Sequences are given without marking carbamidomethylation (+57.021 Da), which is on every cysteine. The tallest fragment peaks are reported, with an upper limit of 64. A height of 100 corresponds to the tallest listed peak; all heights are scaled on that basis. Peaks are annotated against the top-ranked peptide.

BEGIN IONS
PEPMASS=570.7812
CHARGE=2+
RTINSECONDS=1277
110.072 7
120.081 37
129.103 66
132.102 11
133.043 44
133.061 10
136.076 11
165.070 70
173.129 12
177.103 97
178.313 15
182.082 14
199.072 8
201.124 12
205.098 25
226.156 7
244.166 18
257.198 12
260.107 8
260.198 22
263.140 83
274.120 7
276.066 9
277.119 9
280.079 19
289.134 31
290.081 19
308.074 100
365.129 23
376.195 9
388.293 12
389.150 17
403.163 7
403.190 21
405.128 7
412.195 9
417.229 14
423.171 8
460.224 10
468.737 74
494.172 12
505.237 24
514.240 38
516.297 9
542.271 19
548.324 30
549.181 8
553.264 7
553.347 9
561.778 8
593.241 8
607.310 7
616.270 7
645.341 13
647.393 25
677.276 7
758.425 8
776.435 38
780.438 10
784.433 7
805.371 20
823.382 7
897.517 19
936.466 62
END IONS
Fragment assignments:
m/z 132.102: y1
m/z 260.198: y2
m/z 388.293: y3
m/z 548.324: y4
m/z 647.393: y5
m/z 776.435: y6
m/z 936.466: y7
m/z 468.737: y7^2
m/z 542.271: y8^2
m/z 205.098: b2
m/z 365.129: b3
m/z 494.172: b4
m/z 593.241: b5
m/z 505.237: b8^2
m/z 758.425: y6-H2O
m/z 460.224: y7-NH3^2
m/z 177.103: a2
m/z 561.778: p-H2O^2
m/z 389.150: internal-CEV
m/z 417.229: internal-CKK
m/z 516.297: internal-VCKK
m/z 549.181: internal-CEVC
m/z 120.081: imm. F
m/z 133.043: imm. C(cam)
Best candidate: GFCEVCKKL
P(correct): 0.99
Theoretical neutral mass: 1139.5467 Da
Precursor error: +1.0 ppm
Intensity explained: 45%
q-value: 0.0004
From protein: Prosaposin (PSAP, P07602)
Residues: 407-415
Taxon: Homo sapiens
Neutral mass: 1139.548 Da
Termini: one end was not made by the enzyme
Stretches of unproven order: none

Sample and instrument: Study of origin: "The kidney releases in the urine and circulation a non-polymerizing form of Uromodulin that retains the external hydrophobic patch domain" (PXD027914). Species sampled: Homo sapiens. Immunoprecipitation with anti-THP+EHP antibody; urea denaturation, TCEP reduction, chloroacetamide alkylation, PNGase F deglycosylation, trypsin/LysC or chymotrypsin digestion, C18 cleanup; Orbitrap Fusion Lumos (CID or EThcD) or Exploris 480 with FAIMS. Sample details: method: Orbitrap Fusion Lumos, chymotrypsin digest, EThcD. Proteolysis: chymotrypsin. Fragmentation: HCD.